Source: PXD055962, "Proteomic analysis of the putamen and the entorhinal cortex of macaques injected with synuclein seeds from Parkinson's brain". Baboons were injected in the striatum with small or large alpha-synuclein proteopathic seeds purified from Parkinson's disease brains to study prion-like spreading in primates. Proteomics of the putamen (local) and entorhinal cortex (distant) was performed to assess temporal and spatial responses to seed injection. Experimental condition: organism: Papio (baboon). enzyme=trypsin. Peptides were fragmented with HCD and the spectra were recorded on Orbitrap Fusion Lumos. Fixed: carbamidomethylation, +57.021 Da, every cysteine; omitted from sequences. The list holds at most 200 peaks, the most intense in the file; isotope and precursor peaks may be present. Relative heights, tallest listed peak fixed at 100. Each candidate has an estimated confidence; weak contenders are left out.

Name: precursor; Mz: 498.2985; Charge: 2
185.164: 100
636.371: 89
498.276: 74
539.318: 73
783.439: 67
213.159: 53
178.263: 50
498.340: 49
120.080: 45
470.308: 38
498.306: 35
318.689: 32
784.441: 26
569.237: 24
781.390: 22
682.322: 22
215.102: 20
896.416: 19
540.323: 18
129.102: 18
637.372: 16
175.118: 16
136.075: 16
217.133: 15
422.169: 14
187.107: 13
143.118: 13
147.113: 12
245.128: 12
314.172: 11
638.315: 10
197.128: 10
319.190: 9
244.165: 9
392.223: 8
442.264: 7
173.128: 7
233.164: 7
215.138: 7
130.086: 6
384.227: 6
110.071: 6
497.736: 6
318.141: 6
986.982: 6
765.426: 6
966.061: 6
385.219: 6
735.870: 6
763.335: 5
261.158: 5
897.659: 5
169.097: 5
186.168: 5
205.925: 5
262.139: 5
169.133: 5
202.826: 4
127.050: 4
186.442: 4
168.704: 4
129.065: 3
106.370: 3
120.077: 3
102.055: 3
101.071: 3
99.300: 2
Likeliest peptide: VIFPPPTPK
ID confidence: 0.99
PTMs: none
Formula: C50H78N10O11
Calculated monoisotopic mass: 994.5852 Da
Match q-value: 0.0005
Protein match: NAD(P) transhydrogenase, mitochondrial (NNT, A0A096MVZ3)
Fragment annotation: 147.11 y1; 244.17 y2; 442.26 y4; 539.32 y5; 636.37 y6; 318.69 y6^2+; 783.44 y7; 392.22 y7^2+; 213.16 b2; 129.10 y1-18; 130.09 y1-17; 261.16 y5-18^2+; 765.43 y7-18; 185.16 a2; 217.13 int. FP-28; 245.13 int. FP; 120.08 imm(F); 186.17 a2 iso1; 319.19 y6^2+ iso1; 540.32 y5 iso1; 637.37 y6 iso1; 784.44 y7 iso1